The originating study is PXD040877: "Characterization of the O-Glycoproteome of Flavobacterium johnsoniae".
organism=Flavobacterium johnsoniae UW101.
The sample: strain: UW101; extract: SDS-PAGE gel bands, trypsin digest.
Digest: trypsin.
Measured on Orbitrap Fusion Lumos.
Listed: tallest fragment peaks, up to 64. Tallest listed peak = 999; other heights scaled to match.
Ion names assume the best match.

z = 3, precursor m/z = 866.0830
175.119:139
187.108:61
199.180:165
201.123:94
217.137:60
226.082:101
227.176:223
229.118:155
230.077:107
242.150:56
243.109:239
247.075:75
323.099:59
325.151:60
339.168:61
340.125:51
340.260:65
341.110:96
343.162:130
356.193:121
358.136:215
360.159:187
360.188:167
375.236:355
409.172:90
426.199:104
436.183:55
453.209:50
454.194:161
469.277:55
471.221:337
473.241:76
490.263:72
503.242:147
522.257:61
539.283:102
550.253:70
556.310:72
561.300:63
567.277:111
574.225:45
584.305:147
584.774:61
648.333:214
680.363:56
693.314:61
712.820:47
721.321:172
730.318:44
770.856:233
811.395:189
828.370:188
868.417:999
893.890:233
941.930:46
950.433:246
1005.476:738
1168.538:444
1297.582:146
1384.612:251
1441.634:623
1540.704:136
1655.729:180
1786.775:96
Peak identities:
m/z 175.119: y1 +R
m/z 375.236: y3 +VT
m/z 490.263: y4 +D
m/z 561.300: y5 +A
m/z 648.333: y6 +S
m/z 811.395: y7 +Y
m/z 868.417: y8 +G
m/z 1005.476: y9 +H
m/z 503.242: y9²⁺
m/z 1168.538: y10 +Y
m/z 584.774: y10²⁺
m/z 1297.582: y11 +E
m/z 1384.612: y12 +S
m/z 1441.634: y13 +G
m/z 721.321: y13²⁺
m/z 1540.704: y14 +V
m/z 770.856: y14²⁺
m/z 1655.729: y15 +D
m/z 828.370: y15²⁺
m/z 1786.775: y16 +M
m/z 893.890: y16²⁺
m/z 950.433: y17²⁺ +L
m/z 229.118: b2 +ID
m/z 343.162: b3 +N
m/z 471.221: b4 +Q
m/z 584.305: b5 +L
m/z 473.241: y4-NH3
m/z 426.199: y8-NH3²⁺
m/z 325.151: b3-H2O
m/z 453.209: b4-H2O
m/z 454.194: b4-NH3
m/z 567.277: b5-NH3
m/z 680.363: b6-NH3
m/z 201.123: a2
m/z 556.310: a5
m/z 199.180: int(LL-CO)
m/z 227.176: int(LL)
m/z 230.077: int(DN)
m/z 242.150: int(QL)
m/z 243.109: int(NQ)
m/z 247.075: int(MD)
m/z 340.260: int(LLL)
m/z 356.193: int(NQL)
m/z 358.136: int(DNQ)
m/z 360.159: int(LMD)
m/z 469.277: int(NQLL)
Possible sequences:
* IDNQLLLMDVGSEYHGYSADVTR - confident, 99%
Chemical formula: C112H174N30O39S; Calculated monoisotopic mass: 2595.2275 Da; Precursor error: -0.1 ppm; Protein: Xaa-Pro aminopeptidase (Fjoh_0276, A5FN99); Position in protein: 282-304; Species: Flavobacterium johnsoniae; Precursor neutral mass: 2595.227 Da